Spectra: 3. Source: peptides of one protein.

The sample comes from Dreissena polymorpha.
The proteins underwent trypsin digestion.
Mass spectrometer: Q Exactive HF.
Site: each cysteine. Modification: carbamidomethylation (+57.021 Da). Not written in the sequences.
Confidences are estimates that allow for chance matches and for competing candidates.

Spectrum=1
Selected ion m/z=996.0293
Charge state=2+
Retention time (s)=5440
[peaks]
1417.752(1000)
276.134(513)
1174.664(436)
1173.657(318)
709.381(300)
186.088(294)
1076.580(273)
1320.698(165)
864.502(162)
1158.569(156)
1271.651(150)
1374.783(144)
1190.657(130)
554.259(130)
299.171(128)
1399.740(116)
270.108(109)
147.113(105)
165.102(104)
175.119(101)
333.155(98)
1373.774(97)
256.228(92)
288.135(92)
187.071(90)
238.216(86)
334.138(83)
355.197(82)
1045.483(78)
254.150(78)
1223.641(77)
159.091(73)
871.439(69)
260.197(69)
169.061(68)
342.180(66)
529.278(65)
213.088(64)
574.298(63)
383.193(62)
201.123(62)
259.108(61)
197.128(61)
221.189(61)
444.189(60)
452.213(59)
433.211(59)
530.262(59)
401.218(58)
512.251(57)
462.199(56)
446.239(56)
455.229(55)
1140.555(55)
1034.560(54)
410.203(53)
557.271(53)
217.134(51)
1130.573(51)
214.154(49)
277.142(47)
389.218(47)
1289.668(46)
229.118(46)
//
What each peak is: [(147.113, "y1"), (159.091, "imm W"), (169.061, "b2-NH3"), (186.088, "b2"), (260.197, "y2"), (333.155, "b3"), (342.180, "int. PPF"), (389.218, "int. FQL"), (401.218, "int. TWI"), (444.189, "b4-NH3"), (554.259, "int. PPFPD"), (557.271, "b5-NH3"), (574.298, "b5"), (709.381, "y12++"), (864.502, "y7"), (1076.580, "y9"), (1223.641, "y10"), (1320.698, "y11"), (1399.740, "y12-H2O"), (1417.752, "y12")]
Match: GQFQLPPFPDFGTWIIK (99%)

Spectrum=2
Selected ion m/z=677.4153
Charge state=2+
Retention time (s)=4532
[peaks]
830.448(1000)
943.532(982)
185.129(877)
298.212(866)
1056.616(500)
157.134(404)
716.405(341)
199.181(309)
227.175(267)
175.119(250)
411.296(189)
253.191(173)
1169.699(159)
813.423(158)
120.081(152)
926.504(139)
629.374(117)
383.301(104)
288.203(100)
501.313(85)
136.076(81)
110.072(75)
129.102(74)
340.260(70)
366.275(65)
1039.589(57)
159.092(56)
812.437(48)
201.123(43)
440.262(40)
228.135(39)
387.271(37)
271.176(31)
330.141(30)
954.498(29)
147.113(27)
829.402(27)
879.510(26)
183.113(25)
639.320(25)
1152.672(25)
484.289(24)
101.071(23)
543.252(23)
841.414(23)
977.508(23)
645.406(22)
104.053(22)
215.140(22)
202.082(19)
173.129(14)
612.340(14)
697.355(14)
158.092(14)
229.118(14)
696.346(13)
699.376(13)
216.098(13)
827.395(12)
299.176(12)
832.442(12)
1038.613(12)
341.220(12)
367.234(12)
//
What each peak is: [(101.071, "imm Q"), (157.134, "a2"), (158.092, "y1-NH3"), (175.119, "y1"), (185.129, "b2"), (199.181, "int. LL-CO"), (202.082, "int. NS"), (216.098, "int. SQ"), (227.175, "int. LL"), (228.135, "int. LN"), (271.176, "y2-NH3"), (288.203, "y2"), (298.212, "b3"), (330.141, "int. NSQ"), (340.260, "int. LLL"), (341.220, "int. LLN"), (383.301, "a4"), (387.271, "y3"), (411.296, "b4"), (484.289, "y4-NH3"), (501.313, "y4"), (629.374, "y5"), (699.376, "y6-NH3"), (716.405, "y6"), (812.437, "y7-H2O"), (813.423, "y7-NH3"), (830.448, "y7"), (926.504, "y8-NH3"), (943.532, "y8"), (1038.613, "y9-H2O"), (1039.589, "y9-NH3"), (1056.616, "y9"), (1152.672, "y10-NH3"), (1169.699, "y10")]
Match: ALLLLNSQNVLR (99%)

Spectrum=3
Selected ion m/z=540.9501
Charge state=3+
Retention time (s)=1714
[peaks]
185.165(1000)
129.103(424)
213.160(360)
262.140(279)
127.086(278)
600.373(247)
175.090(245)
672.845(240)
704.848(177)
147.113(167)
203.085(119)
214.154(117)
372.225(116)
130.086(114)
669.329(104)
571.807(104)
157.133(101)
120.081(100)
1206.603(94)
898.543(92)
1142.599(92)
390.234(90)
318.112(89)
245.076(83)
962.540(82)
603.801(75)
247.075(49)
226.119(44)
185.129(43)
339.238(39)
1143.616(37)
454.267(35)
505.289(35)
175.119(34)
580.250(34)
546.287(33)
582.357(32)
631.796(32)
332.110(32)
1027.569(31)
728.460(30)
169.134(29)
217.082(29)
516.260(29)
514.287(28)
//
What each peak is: [(129.103, "y1-H2O"), (130.086, "y1-NH3"), (147.113, "y1"), (157.133, "int. LA-CO"), (175.090, "int. AM-CO"), (185.129, "int. LA"), (185.165, "a2"), (203.085, "int. AM"), (213.160, "b2"), (217.082, "int. ES"), (245.076, "int. DE"), (247.075, "int. MD"), (262.140, "y2"), (318.112, "int. AMD"), (332.110, "int. DES"), (339.238, "int. KPI"), (372.225, "y3-H2O"), (390.234, "y3"), (454.267, "int. PIKD"), (546.287, "y9++"), (571.807, "y10-CH4SO++"), (582.357, "y5-H2O"), (600.373, "y5"), (603.801, "y10++"), (669.329, "y11++"), (672.845, "y12-CH4SO++"), (704.848, "y12++"), (728.460, "y6"), (962.540, "y8"), (1142.599, "y10-CH4SO"), (1206.603, "y10")]
Match: VLAMDESM[Oxidation]KPIKDK (99%)

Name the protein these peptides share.
Complement component C3 (DPMN_128616, A0A9D4H4B5).

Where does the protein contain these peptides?
VLAMDESMKPIKDK (146-159), GQFQLPPFPDFGTWIIK (190-206), ALLLLNSQNVLR (579-590).

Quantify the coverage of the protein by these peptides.
Residues covered: 43; residues in the protein: 1083; coverage: 4%.